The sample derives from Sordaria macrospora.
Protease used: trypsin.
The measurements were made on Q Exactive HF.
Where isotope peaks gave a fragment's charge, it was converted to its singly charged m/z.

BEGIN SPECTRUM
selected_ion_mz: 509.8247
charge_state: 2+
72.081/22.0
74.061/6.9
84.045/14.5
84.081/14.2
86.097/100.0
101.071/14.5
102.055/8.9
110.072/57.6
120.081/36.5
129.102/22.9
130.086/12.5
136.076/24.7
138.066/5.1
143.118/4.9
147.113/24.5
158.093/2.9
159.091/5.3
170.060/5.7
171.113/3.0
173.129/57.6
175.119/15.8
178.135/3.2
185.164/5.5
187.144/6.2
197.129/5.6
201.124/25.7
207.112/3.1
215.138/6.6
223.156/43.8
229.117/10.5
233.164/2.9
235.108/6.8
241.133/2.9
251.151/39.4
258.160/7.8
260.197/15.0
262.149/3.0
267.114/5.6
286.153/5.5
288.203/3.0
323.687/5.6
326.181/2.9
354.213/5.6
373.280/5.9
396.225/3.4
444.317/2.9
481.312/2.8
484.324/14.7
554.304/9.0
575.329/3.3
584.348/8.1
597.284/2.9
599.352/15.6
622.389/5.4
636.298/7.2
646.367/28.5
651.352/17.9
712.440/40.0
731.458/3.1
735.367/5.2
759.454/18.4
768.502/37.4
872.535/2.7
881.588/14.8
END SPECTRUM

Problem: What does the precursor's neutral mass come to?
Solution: Subtract 1.00728 from the m/z and multiply the result by 2: 1017.635 Da.

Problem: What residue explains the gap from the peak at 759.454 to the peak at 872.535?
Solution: Subtraction gives 113.081, which matches the residue mass of leucine or isoleucine (L/I) (113.084).

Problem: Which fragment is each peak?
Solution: y1 (147.11); y2 (260.20); y3 (373.28); y4 (444.32); y8 (768.50); y9 (881.59); b2 (251.15); b6 (575.33); b7 (646.37); b7^2 (323.69); b8 (759.45); b9 (872.54); y1-18 (129.10); y1-17 (130.09); a2 (223.16); a8 (731.46); int. LG-28 (143.12); int. LG (171.11); imm K-17 (84.08); imm L/I (86.10); imm H (110.07)

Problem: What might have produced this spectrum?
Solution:
- HLGGPIALLK, probability 0.99

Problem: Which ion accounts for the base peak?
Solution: m/z 86.097 is imm L/I: the immonium ion of leucine or isoleucine.

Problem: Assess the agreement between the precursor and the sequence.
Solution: Computed m/z 509.8240, giving +1.3 ppm error.

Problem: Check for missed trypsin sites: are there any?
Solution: No missed sites.

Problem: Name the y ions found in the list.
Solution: y1, y2, y3, y4, y8 and y9.